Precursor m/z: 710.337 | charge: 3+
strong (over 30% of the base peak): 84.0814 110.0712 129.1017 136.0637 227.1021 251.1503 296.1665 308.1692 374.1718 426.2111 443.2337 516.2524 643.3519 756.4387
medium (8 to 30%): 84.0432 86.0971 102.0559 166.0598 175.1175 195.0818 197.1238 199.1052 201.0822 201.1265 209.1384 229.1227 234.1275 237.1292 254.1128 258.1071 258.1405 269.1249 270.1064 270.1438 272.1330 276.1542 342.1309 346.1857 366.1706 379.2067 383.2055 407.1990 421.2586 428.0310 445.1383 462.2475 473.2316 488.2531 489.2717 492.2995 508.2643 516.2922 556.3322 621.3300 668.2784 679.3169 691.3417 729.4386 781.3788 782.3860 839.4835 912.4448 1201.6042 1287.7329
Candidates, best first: {"IHGLAEC[+57.0215]M[+15.9949]QGEMISLPGNR": "leaning", "IHGLAEC[+57.0215]MQGEM[+15.9949]ISLPGNR": "doubtful"}
The site of the modification is ambiguous.
Precursor neutral mass: 2127.989 Da
Marked peaks (top candidate): y1 175.1175 | y3 346.1857 | y4 443.2337 | y5 556.3322 | y6 643.3519 | y7 756.4387 | y11 1201.6042 | b2 251.1503 | b3 308.1692 | b4 421.2586 | b5 492.2995 | b6 621.3300 | b7 781.3788 | y2-NH3 272.1330 | y4-NH3 426.2111 | y5-NH3 2+ 270.1438 | b17-NH3 2+ 912.4448 | internal-IS 201.1265 | internal-PGN 269.1249 | internal-EMI 374.1718 | internal-HGLA 379.2067 | E-H2O immonium 84.0432 | L/I immonium 86.0971 | E immonium 102.0559 | H immonium 110.0712

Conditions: The digesting enzyme was trypsin.